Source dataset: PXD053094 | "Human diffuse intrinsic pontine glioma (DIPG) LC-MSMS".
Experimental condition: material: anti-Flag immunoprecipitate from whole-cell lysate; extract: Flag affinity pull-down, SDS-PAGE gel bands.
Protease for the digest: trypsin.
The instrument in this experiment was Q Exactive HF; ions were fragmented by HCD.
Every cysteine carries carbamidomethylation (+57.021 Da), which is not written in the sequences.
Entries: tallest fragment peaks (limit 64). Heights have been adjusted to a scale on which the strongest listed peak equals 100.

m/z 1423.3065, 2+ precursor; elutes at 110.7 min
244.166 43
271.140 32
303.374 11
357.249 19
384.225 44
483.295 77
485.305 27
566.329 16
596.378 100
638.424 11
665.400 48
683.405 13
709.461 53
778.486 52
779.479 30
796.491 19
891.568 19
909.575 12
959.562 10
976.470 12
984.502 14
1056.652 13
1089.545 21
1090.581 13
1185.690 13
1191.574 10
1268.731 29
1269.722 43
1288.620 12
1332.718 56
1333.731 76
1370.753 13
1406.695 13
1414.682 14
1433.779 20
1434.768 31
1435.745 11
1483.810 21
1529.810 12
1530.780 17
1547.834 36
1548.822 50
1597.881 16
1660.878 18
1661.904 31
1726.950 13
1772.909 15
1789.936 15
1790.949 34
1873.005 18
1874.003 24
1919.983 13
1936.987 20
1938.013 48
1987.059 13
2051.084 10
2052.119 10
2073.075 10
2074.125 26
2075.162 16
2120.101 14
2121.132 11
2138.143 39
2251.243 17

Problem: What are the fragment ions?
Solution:
- 244.17: y(2) +PK
- 357.25: y(3) +L
- 485.31: y(5) +GA
- 959.56: y(9)
- 1332.72: y(12) +PEF
- 1433.78: y(13) +T
- 1547.83: y(14) +N
- 1660.88: y(15) +L
- 1789.94: y(16) +E
- 1936.99: y(17) +F
- 271.14: b(3) +AAQ
- 384.23: b(4) +I
- 483.30: b(5) +V
- 596.38: b(6) +L
- 709.46: b(7) +I
- 796.49: b(8) +S
- 909.58: b(9) +L
- 1056.65: b(10) +F
- 1185.69: b(11) +E
- 1268.73: y(12)-CH4SO
- 1483.81: y(14)-CH4SO
- 1529.81: y(14)-H2O
- 1530.78: y(14)-NH3
- 1772.91: y(16)-NH3
- 1873.01: y(17)-CH4SO
- 1919.98: y(17)-NH3
- 2120.10: y(19)-NH3
- 778.49: b(8)-H2O
- 779.48: b(8)-NH3
- 891.57: b(9)-H2O
- 1333.73: y(12) isotope
- 1874.00: y(17)-CH4SO isotope

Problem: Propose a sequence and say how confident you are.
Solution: AAQIVLISLFELNTPEFTM[Oxidation]LLGALPK (99%)

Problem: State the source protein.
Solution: CLIP-associating protein 1 (CLASP1, Q7Z460), residues 1042 to 1067.

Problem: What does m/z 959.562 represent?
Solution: m/z 959.562 represents y(9), namely the last 9 residues (TMLLGALPK), charge 1+.

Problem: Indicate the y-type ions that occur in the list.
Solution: y2, y3, y5, y9, y12, y13, y14, y15, y16 and y17.

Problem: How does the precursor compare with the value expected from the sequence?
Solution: The calculated value is m/z 1423.2928, and the resulting error is +9.6 ppm.